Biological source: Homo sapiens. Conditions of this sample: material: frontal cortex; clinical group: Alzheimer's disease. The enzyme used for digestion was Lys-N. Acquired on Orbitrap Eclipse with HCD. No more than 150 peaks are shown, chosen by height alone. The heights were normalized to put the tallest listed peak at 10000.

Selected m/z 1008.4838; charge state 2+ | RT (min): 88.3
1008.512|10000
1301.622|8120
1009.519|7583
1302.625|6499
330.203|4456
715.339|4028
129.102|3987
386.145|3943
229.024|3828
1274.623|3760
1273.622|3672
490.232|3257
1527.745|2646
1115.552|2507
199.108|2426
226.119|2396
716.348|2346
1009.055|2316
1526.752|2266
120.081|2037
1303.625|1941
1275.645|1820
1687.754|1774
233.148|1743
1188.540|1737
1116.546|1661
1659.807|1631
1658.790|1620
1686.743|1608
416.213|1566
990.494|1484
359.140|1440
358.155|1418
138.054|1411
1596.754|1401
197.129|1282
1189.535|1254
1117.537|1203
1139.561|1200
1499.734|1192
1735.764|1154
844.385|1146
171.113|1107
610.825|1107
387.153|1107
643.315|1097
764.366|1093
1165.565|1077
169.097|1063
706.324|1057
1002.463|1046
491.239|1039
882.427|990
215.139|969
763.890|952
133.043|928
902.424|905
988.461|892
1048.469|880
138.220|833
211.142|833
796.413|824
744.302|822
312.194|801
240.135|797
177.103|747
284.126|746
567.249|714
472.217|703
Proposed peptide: LPASFDAREQWPQC[Carbamidomethyl]PTI
How sure: good
Modifications: carbamidomethylation on C14
Molecular formula: C90H134N24O27S
Precursor error: -2.0 ppm
Share of listed intensity explained: 45%
Organism: Homo sapiens
Observed mass: 2014.953 Da
Specificity: one end was not made by the enzyme
Stretches of unproven order: L1-P2, A3-Q10, P12-Q13, T16-I17
Marked peaks: 233.148 [y(2)], 330.203 [y(3)], 490.232 [y(4)], 715.339 [y(6)], 211.142 [b(2)], 1115.552 [b(10)], 1301.622 [b(11)], 1526.752 [b(13)], 1686.743 [b(14)], 215.139 [y(2)-H2O], 312.194 [y(3)-H2O], 472.217 [y(4)-H2O], 1273.622 [a(11)], 386.145 [internal-PQC[Carbamidomethyl]], 120.081 [F immonium], 133.043 [C(cam) immonium], 387.153 [internal-PQC[Carbamidomethyl]+i], 491.239 [y(4)+i], 716.348 [y(6)+i], 1274.623 [a(11)+i], 1302.625 [b(11)+i], 1303.625 [b(11)+2i], 1527.745 [b(13)+i], 1687.754 [b(14)+i]